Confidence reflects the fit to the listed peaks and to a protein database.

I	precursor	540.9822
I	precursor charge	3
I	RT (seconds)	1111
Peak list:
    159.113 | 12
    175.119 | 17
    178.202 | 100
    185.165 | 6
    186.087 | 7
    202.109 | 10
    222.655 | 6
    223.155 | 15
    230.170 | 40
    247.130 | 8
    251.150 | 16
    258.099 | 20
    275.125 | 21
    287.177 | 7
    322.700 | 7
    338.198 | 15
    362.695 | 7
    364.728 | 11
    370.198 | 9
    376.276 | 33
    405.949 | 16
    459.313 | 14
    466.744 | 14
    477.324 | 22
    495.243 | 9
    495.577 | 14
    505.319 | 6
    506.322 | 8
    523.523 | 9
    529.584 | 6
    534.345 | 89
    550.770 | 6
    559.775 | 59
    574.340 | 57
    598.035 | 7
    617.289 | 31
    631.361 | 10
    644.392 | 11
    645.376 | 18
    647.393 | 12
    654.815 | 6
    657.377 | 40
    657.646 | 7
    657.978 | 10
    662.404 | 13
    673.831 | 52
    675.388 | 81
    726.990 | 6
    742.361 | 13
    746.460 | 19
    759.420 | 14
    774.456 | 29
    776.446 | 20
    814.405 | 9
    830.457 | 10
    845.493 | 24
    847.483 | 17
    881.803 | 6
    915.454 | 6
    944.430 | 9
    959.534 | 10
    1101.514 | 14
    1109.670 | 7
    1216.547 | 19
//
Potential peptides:
1. K[TMT6plex]TDTVANQGTK[TMT6plex] (fairly confident, 95%)
Elemental formula: C63[13C]8H123N17[15N]2O23; Theoretical neutral mass: 1619.9248 Da; Precursor error: -0.0 ppm; Explained intensity: 49%; Bond coverage: 9 of 10; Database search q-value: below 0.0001; Precursor neutral mass: 1619.925 Da; Order not fixed by the main ion series: K1-T2
Peaks accounted for: y1 376.276, y2 477.324, y3 534.345, y4 662.404, y5 776.446, y6 847.483, b2 459.313, b3 574.340, b4 675.388, b4^2+ 338.198, b5 774.456, b6 845.493, b7 959.534, y4-H2O 644.392, y4-NH3 645.376, y4-H2O^2+ 322.700, y5-NH3 759.420, y6-NH3 830.457, b4-H2O 657.377, a4 647.393, a5 746.460, int AN 186.087, whole tag 230.170

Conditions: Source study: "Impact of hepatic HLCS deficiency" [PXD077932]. Source organism: Mus musculus. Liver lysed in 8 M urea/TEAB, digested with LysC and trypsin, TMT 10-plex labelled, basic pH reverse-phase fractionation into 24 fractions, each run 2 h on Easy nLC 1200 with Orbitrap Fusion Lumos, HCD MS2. Conditions of this sample: run type: fraction series; material: liver; genotype: Hlcs floxed; time: 24 h fasted; tmt mix: eGFP-injected control and iCre-injected Hlcs liver knockout; fraction: 16. Enzymatic digestion was performed using trypsin. Instrument: Orbitrap Fusion Lumos (fragmentation by HCD).